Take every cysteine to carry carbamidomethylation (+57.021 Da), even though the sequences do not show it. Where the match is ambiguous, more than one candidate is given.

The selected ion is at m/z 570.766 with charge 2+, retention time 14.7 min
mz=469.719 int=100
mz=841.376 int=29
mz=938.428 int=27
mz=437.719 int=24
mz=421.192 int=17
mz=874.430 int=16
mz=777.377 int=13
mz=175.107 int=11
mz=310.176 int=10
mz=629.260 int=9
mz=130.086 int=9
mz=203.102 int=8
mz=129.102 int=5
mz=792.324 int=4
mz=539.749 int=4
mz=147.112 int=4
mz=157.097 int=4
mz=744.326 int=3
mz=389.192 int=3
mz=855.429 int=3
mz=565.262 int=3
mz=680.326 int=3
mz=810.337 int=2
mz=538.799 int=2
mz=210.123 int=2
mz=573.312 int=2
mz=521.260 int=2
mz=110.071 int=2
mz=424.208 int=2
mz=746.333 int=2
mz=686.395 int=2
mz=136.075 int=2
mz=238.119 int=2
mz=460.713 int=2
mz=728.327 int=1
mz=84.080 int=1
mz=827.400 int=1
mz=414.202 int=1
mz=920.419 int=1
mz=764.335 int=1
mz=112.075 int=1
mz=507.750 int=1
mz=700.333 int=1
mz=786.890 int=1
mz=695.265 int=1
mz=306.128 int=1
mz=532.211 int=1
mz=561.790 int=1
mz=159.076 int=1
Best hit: TTPPGM[Oxidation]TEYK
Certainty: 0.99
Runners-up: none
Backbone bonds with an ion: 5 of 9; Protein's organism: Toxoplasma gondii; Residues the ladder does not order: G5-E8
Assignments: 147.112 [y1], 310.176 [y2], 744.326 [y6], 841.376 [y7], 421.192 [y7^2], 938.428 [y8], 469.719 [y8^2], 203.102 [b2], 129.102 [y1-H2O], 130.086 [y1-NH3], 680.326 [y6-CH4SO], 777.377 [y7-CH4SO], 389.192 [y7-CH4SO^2], 874.430 [y8-CH4SO], 920.419 [y8-H2O], 437.719 [y8-CH4SO^2], 460.713 [y8-H2O^2], 175.107 [a2], 532.211 [int(PGM[Oxidation]TE)], 629.260 [int(PPGM[Oxidation]TE)], 84.080 [immonium K-NH3], 136.075 [immonium Y]

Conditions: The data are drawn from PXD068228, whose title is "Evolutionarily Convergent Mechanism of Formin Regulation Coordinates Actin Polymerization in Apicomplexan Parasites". The sample originates from Toxoplasma gondii ME49. Sample details: strain: ME49; extract: in-gel tryptic digest. Protease used: trypsin. Tandem mass spectra were obtained on Orbitrap Eclipse.